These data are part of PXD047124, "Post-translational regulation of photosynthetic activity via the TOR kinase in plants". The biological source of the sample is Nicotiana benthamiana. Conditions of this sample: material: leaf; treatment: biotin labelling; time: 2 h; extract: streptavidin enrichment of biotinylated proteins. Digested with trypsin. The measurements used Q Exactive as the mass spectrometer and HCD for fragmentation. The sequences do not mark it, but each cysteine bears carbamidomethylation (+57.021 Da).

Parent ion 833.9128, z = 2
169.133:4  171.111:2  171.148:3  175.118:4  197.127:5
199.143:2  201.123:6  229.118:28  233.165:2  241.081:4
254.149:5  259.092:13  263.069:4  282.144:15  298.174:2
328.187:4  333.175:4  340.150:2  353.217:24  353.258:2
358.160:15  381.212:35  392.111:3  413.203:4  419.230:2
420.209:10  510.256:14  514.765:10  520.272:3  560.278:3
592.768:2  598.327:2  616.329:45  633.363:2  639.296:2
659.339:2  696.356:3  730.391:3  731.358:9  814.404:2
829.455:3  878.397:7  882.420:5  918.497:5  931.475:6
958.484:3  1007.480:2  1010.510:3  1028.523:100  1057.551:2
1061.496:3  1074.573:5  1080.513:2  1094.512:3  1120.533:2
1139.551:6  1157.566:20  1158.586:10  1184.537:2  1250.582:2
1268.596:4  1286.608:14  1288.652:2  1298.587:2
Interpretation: [Gln->pyro-Glu]-QAVVEEPVTDPVSGEK
Reliability: very high, 99%
Precursor error: +0.8 ppm; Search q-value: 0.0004; Residues the ladder does not order: Q1-V3, V8-T9, P11-V12, G14-K16
Interpreted peaks: 1028.523 [y10], 616.329 [y6], 381.212 [b4], 229.118 [int. VE], 353.217 [a4], 1157.566 [y11], 358.160 [int. VEE], 282.144 [b3], 1286.608 [y12], 510.256 [b5], 259.092 [int. EE], 420.209 [y4], 514.765 [y10 2+], 731.358 [y7], 201.123 [int. VT], 931.475 [y9], 1139.551 [y11-H2O], 254.149 [a3], 197.127 [int. PV], 241.081 [int. EE-H2O], 328.187 [int. VVE], 413.203 [int. PVTD], 169.133 [int. PV-CO], 1268.596 [y12-H2O], 333.175 [y3], 1010.510 [y10-H2O], 171.148 [int. VV-CO], 639.296 [b6], 199.143 [int. VV], 298.174 [int. PVT], 171.111 [int. AV], 340.150 [int. VEE-H2O]